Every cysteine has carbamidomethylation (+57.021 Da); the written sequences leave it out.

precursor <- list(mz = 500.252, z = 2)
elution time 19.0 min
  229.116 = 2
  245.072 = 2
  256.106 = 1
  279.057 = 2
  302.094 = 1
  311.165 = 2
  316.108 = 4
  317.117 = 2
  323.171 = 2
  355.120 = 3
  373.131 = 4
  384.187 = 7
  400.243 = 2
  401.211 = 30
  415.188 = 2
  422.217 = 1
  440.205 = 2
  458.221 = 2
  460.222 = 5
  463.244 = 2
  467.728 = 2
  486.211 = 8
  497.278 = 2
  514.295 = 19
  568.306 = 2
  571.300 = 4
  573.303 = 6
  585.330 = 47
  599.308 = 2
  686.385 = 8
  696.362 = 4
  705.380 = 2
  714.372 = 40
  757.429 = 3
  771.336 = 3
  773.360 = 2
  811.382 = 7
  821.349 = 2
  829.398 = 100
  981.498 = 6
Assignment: GLDEALPER
Posterior probability: 99%
Modified residues: none | Elemental formula: C42H70N12O16 | Monoisotopic mass: 998.5033 Da | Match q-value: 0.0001 | Species: Periconia digitata | Observed mass: 998.489 Da | Residues the ladder does not order: G1-L2, P7-R9
Marked peaks: 229.116: internal LD, 384.187: y3-NH3, 401.211: y3, 458.221: a5, 486.211: b5, 514.295: y4, 568.306: y5-NH3, 585.330: y5, 714.372: y6, 811.382: y7-H2O, 829.398: y7

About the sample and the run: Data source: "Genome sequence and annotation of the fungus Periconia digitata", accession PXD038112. Taxon: Periconia digitata. Sample details: strain: Y3 (CNCM I-4278); material: mycelium. Protein cleavage by trypsin. The peptides were measured on timsTOF Pro.